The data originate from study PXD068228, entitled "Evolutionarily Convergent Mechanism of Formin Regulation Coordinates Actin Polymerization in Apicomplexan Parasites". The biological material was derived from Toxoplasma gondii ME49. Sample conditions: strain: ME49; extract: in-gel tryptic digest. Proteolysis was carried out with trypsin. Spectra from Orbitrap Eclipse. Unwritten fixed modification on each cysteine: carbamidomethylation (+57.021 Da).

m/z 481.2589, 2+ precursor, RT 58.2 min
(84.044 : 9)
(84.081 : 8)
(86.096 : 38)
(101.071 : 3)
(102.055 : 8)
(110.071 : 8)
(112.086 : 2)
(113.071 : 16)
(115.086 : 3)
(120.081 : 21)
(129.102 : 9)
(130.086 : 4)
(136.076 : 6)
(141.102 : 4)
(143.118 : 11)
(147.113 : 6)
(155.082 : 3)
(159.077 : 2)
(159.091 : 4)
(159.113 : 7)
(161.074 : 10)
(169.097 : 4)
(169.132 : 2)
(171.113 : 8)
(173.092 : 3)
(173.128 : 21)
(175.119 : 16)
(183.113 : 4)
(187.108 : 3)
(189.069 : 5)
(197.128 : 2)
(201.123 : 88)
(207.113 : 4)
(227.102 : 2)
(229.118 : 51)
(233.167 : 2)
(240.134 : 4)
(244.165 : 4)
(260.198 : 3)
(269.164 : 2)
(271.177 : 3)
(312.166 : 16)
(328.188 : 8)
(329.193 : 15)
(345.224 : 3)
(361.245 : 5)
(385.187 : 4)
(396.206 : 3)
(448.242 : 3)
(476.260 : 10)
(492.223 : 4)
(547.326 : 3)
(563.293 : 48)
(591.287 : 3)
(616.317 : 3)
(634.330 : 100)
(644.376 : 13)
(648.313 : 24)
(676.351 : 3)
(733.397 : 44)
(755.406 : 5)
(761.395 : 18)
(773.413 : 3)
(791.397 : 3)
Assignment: DLVASFPGR, high, 99%
Modified residues: none
Molecular formula: C43H68N12O13
Monoisotopic mass: 960.5029 Da
Error: +0.4 ppm
Share of listed intensity explained: 65%
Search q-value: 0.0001
Taxon: Toxoplasma gondii
Order not shown by the fragments: D1-L2, P7-G8
Assigned peaks:
(84.044 : 9) [n/a]
(84.081 : 8) [n/a]
(86.096 : 38) [immonium L/I]
(101.071 : 3) [n/a]
(102.055 : 8) [n/a]
(110.071 : 8) [n/a]
(112.086 : 2) [immonium R-NH3]
(113.071 : 16) [n/a]
(115.086 : 3) [n/a]
(120.081 : 21) [immonium F]
(129.102 : 9) [n/a]
(130.086 : 4) [n/a]
(136.076 : 6) [n/a]
(141.102 : 4) [n/a]
(143.118 : 11) [int. VA-CO]
(147.113 : 6) [n/a]
(155.082 : 3) [int. PG]
(159.077 : 2) [int. AS]
(159.091 : 4) [n/a]
(159.113 : 7) [n/a]
(161.074 : 10) [n/a]
(169.097 : 4) [n/a]
(169.132 : 2) [n/a]
(171.113 : 8) [int. VA]
(173.092 : 3) [n/a]
(173.128 : 21) [n/a]
(175.119 : 16) [y1]
(183.113 : 4) [n/a]
(187.108 : 3) [n/a]
(189.069 : 5) [n/a]
(197.128 : 2) [n/a]
(201.123 : 88) [a2]
(207.113 : 4) [n/a]
(227.102 : 2) [n/a]
(229.118 : 51) [b2]
(233.167 : 2) [n/a]
(240.134 : 4) [n/a]
(244.165 : 4) [n/a]
(260.198 : 3) [n/a]
(269.164 : 2) [n/a]
(271.177 : 3) [n/a]
(312.166 : 16) [y3-NH3]
(328.188 : 8) [b3]
(329.193 : 15) [y3]
(345.224 : 3) [n/a]
(361.245 : 5) [n/a]
(385.187 : 4) [n/a]
(396.206 : 3) [n/a]
(448.242 : 3) [n/a]
(476.260 : 10) [y4]
(492.223 : 4) [n/a]
(547.326 : 3) [n/a]
(563.293 : 48) [y5]
(591.287 : 3) [n/a]
(616.317 : 3) [y6-H2O]
(634.330 : 100) [y6]
(644.376 : 13) [n/a]
(648.313 : 24) [n/a]
(676.351 : 3) [n/a]
(733.397 : 44) [y7]
(755.406 : 5) [n/a]
(761.395 : 18) [n/a]
(773.413 : 3) [n/a]
(791.397 : 3) [n/a]